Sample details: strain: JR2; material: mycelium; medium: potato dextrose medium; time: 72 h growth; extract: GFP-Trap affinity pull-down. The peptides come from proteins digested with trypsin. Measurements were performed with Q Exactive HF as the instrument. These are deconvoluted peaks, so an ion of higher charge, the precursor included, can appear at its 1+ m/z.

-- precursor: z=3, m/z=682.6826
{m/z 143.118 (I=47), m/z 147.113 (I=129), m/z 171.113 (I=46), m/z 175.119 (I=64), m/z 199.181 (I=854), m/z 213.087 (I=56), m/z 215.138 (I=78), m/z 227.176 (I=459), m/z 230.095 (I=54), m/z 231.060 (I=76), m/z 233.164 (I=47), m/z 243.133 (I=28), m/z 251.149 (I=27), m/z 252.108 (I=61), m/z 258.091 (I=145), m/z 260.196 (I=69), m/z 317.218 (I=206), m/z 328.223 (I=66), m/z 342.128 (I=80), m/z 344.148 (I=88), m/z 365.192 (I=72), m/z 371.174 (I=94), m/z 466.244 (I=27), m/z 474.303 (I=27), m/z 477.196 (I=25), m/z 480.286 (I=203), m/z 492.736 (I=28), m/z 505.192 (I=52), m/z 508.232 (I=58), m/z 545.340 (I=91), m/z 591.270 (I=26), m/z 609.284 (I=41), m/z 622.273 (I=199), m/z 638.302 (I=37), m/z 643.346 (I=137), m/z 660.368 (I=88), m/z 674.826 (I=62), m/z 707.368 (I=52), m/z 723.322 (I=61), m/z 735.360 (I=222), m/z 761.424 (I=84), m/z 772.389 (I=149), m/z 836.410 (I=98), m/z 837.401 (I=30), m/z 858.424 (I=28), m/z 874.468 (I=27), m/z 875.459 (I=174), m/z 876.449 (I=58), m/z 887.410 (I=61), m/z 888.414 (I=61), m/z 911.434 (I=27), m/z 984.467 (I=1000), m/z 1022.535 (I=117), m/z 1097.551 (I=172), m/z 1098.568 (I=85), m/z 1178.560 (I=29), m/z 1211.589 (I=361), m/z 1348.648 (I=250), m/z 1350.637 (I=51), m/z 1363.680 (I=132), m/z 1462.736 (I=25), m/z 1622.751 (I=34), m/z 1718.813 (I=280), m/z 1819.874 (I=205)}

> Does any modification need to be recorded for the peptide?
Yes. On the peptide: carbamidomethylation on C5.

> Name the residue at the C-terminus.
Residue: lysine (K).

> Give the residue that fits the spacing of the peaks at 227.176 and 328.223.
Delta = 101.047; match: threonine (T) (residue mass 101.048).

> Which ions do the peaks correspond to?
y1 at 147.113 | y2 at 260.196 | y3 at 317.218 | y4 at 480.286 | y5 at 643.346 | y6 at 772.389 | y7 at 887.410 | y8 at 984.467 | y8(2+) at 492.736 | y9 at 1097.551 | y10 at 1211.589 | y11 at 1348.648 | y11(2+) at 674.826 | y14 at 1718.813 | y15 at 1819.874 | b2 at 227.176 | b3 at 328.223 | b8-18(2+) at 466.244 | a2 at 199.181 | internal GL-28 at 143.118 | internal GL at 171.113 | internal PD at 213.087 | internal LT at 215.138 | internal PC[Carbamidomethyl]-28 at 230.095 | internal LH at 251.149 | internal HN at 252.108 | internal PC[Carbamidomethyl] at 258.091 | internal PDE at 342.128 | internal LHN at 365.192 | internal PC[Carbamidomethyl]L at 371.174 | internal PDEY at 505.192 | internal PC[Carbamidomethyl]LH at 508.232 | internal PC[Carbamidomethyl]LHN at 622.273 | internal PC[Carbamidomethyl]LHNL at 735.360 | y7 M+1 at 888.414

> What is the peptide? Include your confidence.
LLTPC[Carbamidomethyl]LHNLPDEYYGLK 0.99

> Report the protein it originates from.
Lysine--tRNA ligase (BJF96_g2859, A0A2J8CAE0), residues 217 to 233.

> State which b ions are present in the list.
b2 and b3.

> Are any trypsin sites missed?
None present.